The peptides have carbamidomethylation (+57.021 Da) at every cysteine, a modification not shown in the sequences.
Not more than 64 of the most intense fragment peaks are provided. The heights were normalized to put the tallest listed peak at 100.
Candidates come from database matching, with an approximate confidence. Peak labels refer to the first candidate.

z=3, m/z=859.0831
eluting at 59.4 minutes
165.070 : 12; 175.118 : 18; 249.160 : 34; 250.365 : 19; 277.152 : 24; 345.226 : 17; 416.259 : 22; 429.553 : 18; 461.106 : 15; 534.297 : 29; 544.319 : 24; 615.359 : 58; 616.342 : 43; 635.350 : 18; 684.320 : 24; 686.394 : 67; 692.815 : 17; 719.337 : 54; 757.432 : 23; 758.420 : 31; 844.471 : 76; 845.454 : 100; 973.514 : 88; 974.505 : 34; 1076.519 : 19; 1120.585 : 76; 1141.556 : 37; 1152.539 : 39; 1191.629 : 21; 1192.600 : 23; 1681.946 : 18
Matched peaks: 973.514 is y10; 844.471 is y9; 1120.585 is y11; 686.394 is y7; 615.359 is y6; 1152.539 is b11; 1141.556 is y23-NH3²⁺; 249.160 is a2; 534.297 is b5; 544.319 is y5; 277.152 is b2; 757.432 is y8; 416.259 is y4; 1191.629 is y12; 635.350 is b6; 175.118 is y1; 345.226 is y3
Sequence: YISGITSATEEMTAFQ[Deamidated]SAAAQAGIR, probability 95%
Mods: deamidation on Q16
Theoretical neutral mass: 2574.2272 Da
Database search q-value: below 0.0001
From protein: Oligopeptide-binding protein AppA (appA1, A0A0D8FR19)
Protein positions: 455-479
Taxon: Ferrimicrobium acidiphilum
Precursor neutral mass: 2574.227 Da

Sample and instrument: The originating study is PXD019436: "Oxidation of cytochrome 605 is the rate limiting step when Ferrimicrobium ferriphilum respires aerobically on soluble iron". Organism of origin: Ferrimicrobium acidiphilum DSM 19497. The study asks which respiratory proteins let the acidophilic actinobacterium Ferrimicrobium acidiphilum oxidise extracellular ferrous iron, combining in situ absorbance kinetics on intact cells with genomic and proteomic analysis. For the proteome, a single cell pellet was digested and fractionated offline into 12 fractions, each analysed by LC-MS/MS. Sample details: strain: DSM 19497; material: cells. Protein cleavage by trypsin. Fragment spectra were generated by HCD and measured on Orbitrap Fusion.